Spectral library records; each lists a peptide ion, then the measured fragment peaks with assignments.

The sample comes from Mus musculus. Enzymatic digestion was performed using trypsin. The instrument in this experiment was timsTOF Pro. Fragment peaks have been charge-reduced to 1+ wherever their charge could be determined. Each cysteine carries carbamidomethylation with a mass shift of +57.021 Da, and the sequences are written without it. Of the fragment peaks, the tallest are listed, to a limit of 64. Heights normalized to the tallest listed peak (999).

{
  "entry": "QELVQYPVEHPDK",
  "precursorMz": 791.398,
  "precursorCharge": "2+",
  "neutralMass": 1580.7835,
  "m_z": [258.11, 297.16, 312.15, 342.20, 353.18, 354.17, 361.16, 366.17, 371.19, 373.11, 411.22, 430.21, 442.26, 451.26, 452.25, 453.23, 463.23, 470.26, 478.25, 496.24, 504.17, 507.23, 526.24, 552.28, 553.29, 571.28, 571.31, 581.29, 582.24, 607.30, 609.32, 625.29, 626.30, 653.34, 654.81, 726.36, 777.42, 782.41, 783.87, 784.39, 802.40, 819.42, 821.41, 877.37, 889.44, 917.43, 967.47, 984.48, 1010.52, 1075.56, 1085.55, 1094.54, 1095.51, 1112.54, 1114.54, 1182.50, 1211.61, 1324.68, 1487.73, 1564.77, 1580.73, 1582.63, 1584.78, 1759.84],
  "int": [97, 47, 42, 42, 50, 173, 42, 56, 110, 53, 54, 49, 46, 44, 61, 72, 77, 114, 51, 76, 42, 57, 46, 49, 77, 70, 46, 43, 46, 71, 41, 59, 73, 62, 47, 52, 55, 75, 96, 57, 48, 48, 999, 77, 58, 47, 51, 481, 372, 219, 54, 43, 127, 143, 91, 52, 135, 42, 108, 421, 309, 86, 234, 58],
  "label": ["b2", "", "", "ELV internal", "b3-H2O", "b3-NH3", "", "VEH internal", "b3", "", "y7++", "", "a4", "", "b4-H2O", "b4-NH3", "PVEH internal", "b4", "y4-H2O", "y4", "", "", "", "", "", "", "", "b5-NH3", "", "", "", "y5", "", "", "", "", "", "p-H2O++", "", "", "", "", "y7", "", "", "", "y8-NH3", "y8", "", "", "", "y9-H2O", "y9-NH3", "y9", "", "", "y10", "y11", "", "", "", "", "", ""]
}
Match confidence: almost certain, 99%

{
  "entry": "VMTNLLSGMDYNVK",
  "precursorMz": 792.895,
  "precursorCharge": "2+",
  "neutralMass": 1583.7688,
  "m_z": [242.15, 276.13, 316.17, 341.21, 365.21, 384.22, 397.25, 442.26, 446.21, 488.76, 506.15, 509.17, 509.27, 510.23, 516.29, 523.28, 531.30, 542.26, 554.19, 559.29, 566.30, 591.33, 620.28, 631.29, 638.32, 642.34, 651.38, 668.23, 669.34, 672.37, 679.37, 680.32, 719.38, 725.82, 729.34, 738.84, 766.88, 768.39, 776.39, 795.41, 817.43, 826.38, 849.44, 893.46, 913.41, 939.40, 947.50, 954.96, 960.48, 976.52, 1026.50, 1028.48, 1053.52, 1058.55, 1130.58, 1139.58, 1140.60, 1146.63, 1343.70, 1347.67, 1354.67, 1474.75, 1587.84, 1653.75],
  "int": [52, 49, 51, 96, 55, 80, 50, 48, 49, 67, 94, 65, 162, 99, 265, 60, 166, 126, 59, 98, 59, 55, 70, 61, 152, 69, 56, 209, 70, 96, 91, 110, 58, 49, 79, 63, 53, 76, 62, 136, 64, 301, 54, 54, 999, 73, 162, 49, 84, 132, 641, 86, 47, 61, 95, 72, 53, 47, 94, 80, 57, 213, 442, 163],
  "label": ["", "", "", "", "", "", "", "", "b4", "", "", "", "", "", "", "y4", "a5", "b5-NH3", "", "b5", "", "", "", "", "y5", "", "", "", "", "b6", "", "", "", "", "", "", "", "", "", "", "", "y7", "", "", "y8", "", "", "", "", "", "y9", "", "", "", "", "y10", "", "", "", "", "y12", "", "", ""]
}
Match confidence: almost certain, 99%